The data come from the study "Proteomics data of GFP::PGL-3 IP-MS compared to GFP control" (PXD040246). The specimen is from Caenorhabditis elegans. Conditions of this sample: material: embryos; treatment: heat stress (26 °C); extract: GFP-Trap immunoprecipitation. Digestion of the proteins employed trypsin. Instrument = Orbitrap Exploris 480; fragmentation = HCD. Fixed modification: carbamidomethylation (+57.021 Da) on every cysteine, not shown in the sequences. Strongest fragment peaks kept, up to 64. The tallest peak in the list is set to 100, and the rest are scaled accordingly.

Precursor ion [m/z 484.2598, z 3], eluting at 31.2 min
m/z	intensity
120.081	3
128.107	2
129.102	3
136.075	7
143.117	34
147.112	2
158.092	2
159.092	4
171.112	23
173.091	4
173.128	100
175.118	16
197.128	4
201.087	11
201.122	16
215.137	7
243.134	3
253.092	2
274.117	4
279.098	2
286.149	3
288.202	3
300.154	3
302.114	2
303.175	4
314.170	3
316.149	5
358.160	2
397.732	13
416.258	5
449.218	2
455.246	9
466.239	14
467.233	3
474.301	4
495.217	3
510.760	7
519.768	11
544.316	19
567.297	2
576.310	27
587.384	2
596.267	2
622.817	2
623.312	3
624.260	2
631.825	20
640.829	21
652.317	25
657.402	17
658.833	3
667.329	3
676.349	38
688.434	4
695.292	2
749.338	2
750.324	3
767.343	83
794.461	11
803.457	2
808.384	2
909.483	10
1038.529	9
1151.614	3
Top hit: VAELEDHIQQLR 0.99
Calculated monoisotopic mass: 1449.7576 Da; Precursor mass error: -0.0 ppm; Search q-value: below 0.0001; Protein match: Spindle-defective protein 5 (spd-5, P91349); Residues: 222-233; Taxon: Caenorhabditis elegans; Measured neutral mass: 1449.758 Da
Interpreted peaks: 175.118 (y1); 288.202 (y2); 416.258 (y3); 544.316 (y4); 657.402 (y5); 794.461 (y6); 397.732 (y6^2+); 909.483 (y7); 455.246 (y7^2+); 1038.529 (y8); 519.768 (y8^2+); 1151.614 (y9); 576.310 (y9^2+); 640.829 (y10^2+); 676.349 (y11^2+); 171.112 (b2); 300.154 (b3); 158.092 (y1-NH3); 510.760 (y8-H2O^2+); 631.825 (y10-H2O^2+); 143.117 (a2); 173.091 (internal AE-CO); 201.087 (internal AE); 215.137 (internal EL-CO); 243.134 (internal EL); 253.092 (internal DH); 314.170 (internal AEL); 358.160 (internal LED); 495.217 (internal LEDH)